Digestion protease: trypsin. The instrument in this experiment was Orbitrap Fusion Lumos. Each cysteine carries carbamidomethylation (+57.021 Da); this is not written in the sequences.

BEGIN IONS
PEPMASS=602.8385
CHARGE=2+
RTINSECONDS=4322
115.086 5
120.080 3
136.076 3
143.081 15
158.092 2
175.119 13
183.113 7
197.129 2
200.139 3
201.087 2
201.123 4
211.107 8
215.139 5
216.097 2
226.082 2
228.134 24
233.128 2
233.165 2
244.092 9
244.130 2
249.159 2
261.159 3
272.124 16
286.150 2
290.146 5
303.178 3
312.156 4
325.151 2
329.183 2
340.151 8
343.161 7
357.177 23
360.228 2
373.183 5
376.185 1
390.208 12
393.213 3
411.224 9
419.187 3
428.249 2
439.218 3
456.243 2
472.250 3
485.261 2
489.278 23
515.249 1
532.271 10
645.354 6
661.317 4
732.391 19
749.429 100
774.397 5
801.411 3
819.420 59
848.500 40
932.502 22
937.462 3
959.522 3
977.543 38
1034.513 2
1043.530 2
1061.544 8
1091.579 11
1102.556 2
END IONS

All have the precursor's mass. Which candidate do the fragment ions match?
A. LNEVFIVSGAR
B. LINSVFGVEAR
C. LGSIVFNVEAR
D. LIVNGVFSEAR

Answer: A (LNEVFIVSGAR). How many b and y ions match? 12 for A, 4 for B, 3 for C and 3 for D.

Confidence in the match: almost certain, 99%
Marked peaks: imm. F at 120.080, y1-17 at 158.092, y1 at 175.119, a2 at 200.139, b2-17 at 211.107, int SGA at 216.097, int NE-18 at 226.082, b2 at 228.134, int FI-28 at 233.165, int NE at 244.092, int VSG at 244.130, int FI at 261.159, y3-17 at 286.150, y3 at 303.178, int NEV-18 at 325.151, a3 at 329.183, b3-17 at 340.151, int NEV at 343.161, b3 at 357.177, int VFI at 360.228, y4-17 at 373.183, int EVF at 376.185, y4 at 390.208, a4 at 428.249, b4-17 at 439.218, b4 at 456.243, y5-17 at 472.250, y5 at 489.278, y7 at 749.429, y8 at 848.500, b9 at 959.522, y9 at 977.543, y10 at 1091.579
Apparently also in the isolation window: AAEISSILEDR, charge 2, m/z 602.31; its peaks: b2 at 143.081, b3 at 272.124, y2 at 290.146, y3 at 419.187, y4 at 532.271, y5 at 645.354, y6 at 732.391, y7 at 819.420, y8 at 932.502, y9 at 1061.544